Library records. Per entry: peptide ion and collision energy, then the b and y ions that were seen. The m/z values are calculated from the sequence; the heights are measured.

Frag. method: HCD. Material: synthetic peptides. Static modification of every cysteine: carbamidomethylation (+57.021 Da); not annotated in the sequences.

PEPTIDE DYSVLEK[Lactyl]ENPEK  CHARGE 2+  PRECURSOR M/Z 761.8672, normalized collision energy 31
(147.113;65) (y1+); (276.155;12) (y2+); (279.098;34) (b2+); (366.130;34) (b3+); (373.208;100) (y3+); (465.198;19) (b4+); (487.251;30) (y4+); (707.325;15) (b6+);
(816.410;40) (y6+); (945.452;59) (y7+); (1058.536;51) (y8+); (1157.605;26) (y9+); (1244.637;12) (y10+)

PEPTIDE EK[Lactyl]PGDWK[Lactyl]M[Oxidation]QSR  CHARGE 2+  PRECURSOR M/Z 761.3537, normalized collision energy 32
(175.119;28) (y1+); (262.151;13) (y2+); (330.166;34) (b2+); (369.184;1) (y5++); (390.210;5) (y3+); (427.219;3) (b3+); (462.224;4) (y6++); (484.240;3) (b4+);
(537.245;13) (y4+); (548.248;1) (y8++); (596.774;100) (y9++); (674.298;6) (b10++); (696.832;1) (y10++); (737.361;9) (y5+); (785.346;2) (b6+); (923.440;15) (y6+);
(1038.467;11) (y7+); (1095.489;11) (y8+); (1192.542;75) (y9+)

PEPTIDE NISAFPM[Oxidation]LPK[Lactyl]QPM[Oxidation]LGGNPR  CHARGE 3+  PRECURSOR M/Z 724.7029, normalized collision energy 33
(175.119;92) (y1+); (228.134;31) (b2+); (272.172;14) (y2+); (315.166;26) (b3+); (386.215;83) (y3+); (533.272;25) (b5+); (987.497;100) (b9+); (1187.613;10) (b10+)

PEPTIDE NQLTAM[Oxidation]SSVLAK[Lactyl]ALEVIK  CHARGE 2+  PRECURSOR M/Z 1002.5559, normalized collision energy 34
(147.113;39) (y1+); (243.109;100) (b2+); (260.197;11) (y2+); (356.193;24) (b3+); (359.265;8) (y3+); (488.308;14) (y4+); (601.392;11) (y5+); (672.429;17) (y6+);
(872.545;16) (y7+); (1056.666;17) (y9+); (1242.767;15) (y11+); (1329.799;19) (y12+)

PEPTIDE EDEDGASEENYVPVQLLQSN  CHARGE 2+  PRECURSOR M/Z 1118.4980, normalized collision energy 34
(133.061;77) (y1+); (220.093;58) (y2+); (245.077;41) (b2+); (348.151;83) (y3+); (461.235;37) (y4+); (617.205;36) (b6+); (898.499;100) (y8+); (1076.365;37) (b10+);
(1239.428;66) (b11+); (1338.497;50) (b12+)

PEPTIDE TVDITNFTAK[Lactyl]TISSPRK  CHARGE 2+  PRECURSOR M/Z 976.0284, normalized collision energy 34
(147.113;26) (y1+); (201.123;45) (b2+); (316.150;100) (b3+); (429.234;69) (b4+); (644.325;12) (b6+); (788.462;98) (y7+); (963.478;9) (b9+); (1163.594;11) (b10+);
(1264.642;16) (b11+); (1377.726;25) (b12+)

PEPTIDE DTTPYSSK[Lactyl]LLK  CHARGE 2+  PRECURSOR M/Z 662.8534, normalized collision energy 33
(147.113;38) (y1+); (217.082;12) (b2+); (260.197;21) (y2+); (373.281;6) (y3+); (504.292;50) (y8++); (554.816;6) (y9++); (573.397;6) (y4+); (660.429;14) (y5+);
(747.461;60) (y6+); (910.524;50) (y7+); (1007.577;100) (y8+); (1108.625;7) (y9+)

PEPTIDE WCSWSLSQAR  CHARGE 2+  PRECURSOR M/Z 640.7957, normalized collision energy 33
(175.119;10) (y1+); (246.156;4) (y2+); (347.117;14) (b2+); (374.215;5) (y3+); (434.149;7) (b3+); (461.247;27) (y4+); (574.331;19) (y5+); (661.363;55) (y6+);
(847.442;32) (y7+); (934.474;100) (y8+); (1094.505;37) (y9+)

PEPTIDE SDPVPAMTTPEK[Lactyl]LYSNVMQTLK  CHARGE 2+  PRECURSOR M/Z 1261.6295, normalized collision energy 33
(147.113;32) (y1+); (260.197;21) (y2+); (300.119;100) (b3+); (399.187;35) (b4+); (489.303;26) (y4+); (620.344;43) (y5+); (920.487;44) (y8+); (1083.550;45) (y9+);
(1196.634;40) (y10+); (1622.846;46) (y13+)

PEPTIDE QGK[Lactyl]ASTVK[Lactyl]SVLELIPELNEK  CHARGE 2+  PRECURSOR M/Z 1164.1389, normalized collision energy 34
(147.113;3) (y1+); (186.087;3) (b2+); (276.155;3) (y2+); (386.203;16) (b3+); (390.198;12) (y3+); (457.241;5) (b4+); (503.282;14) (y4+); (632.325;3) (y5+);
(729.378;100) (y6+); (744.389;2) (b7+); (842.462;12) (y7+); (955.546;6) (y8+); (1084.589;6) (y9+); (1197.672;7) (y10+); (1296.741;2) (y11+); (1383.773;7) (y12+);
(1583.889;7) (y13+)